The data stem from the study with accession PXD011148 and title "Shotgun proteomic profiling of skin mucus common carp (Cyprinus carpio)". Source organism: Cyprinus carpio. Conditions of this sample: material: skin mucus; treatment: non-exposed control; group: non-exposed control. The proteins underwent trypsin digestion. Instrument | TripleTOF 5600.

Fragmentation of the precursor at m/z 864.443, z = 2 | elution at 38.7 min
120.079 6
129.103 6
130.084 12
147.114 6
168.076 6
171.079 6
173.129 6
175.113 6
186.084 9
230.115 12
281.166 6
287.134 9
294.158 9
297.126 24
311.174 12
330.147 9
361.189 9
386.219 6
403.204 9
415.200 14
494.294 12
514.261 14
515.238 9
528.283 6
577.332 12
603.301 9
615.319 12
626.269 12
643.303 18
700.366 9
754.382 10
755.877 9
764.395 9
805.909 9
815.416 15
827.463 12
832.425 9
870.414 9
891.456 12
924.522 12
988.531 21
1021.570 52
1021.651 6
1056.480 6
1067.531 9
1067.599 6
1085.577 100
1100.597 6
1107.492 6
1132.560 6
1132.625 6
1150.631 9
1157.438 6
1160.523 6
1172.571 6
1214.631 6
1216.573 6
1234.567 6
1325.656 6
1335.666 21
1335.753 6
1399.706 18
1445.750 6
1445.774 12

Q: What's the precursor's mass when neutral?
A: It comes to 1726.871 Da, via (m/z − 1.00728) × 2.

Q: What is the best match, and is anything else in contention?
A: VTQGQEPPHLM[Oxidation]SLFK
Assignment confidence: 0.99
Other possibilities: -

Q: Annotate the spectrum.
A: y9 (1085.577) | y8 (988.531) | y12 (1399.706) | b6 (643.303) | b5 (514.261) | int(TQ) (230.115) | y4 (494.294) | y5-CH4SO (577.332) | b6-NH3 (626.269) | y1-NH3 (130.084) | b3-H2O (311.174) | int(TQG) (287.134) | y13++ (764.395) | y12++ (700.366) | y13-NH3++ (755.877) | y14-H2O++ (805.909) | y10-CH4SO (1150.631) | b11-H2O (1216.573) | F immonium (120.079) | y1-H2O (129.103) | y1 (147.114) | a2 (173.129) | y10 (1214.631) | b11 (1234.567) | y11-NH3 (1325.656)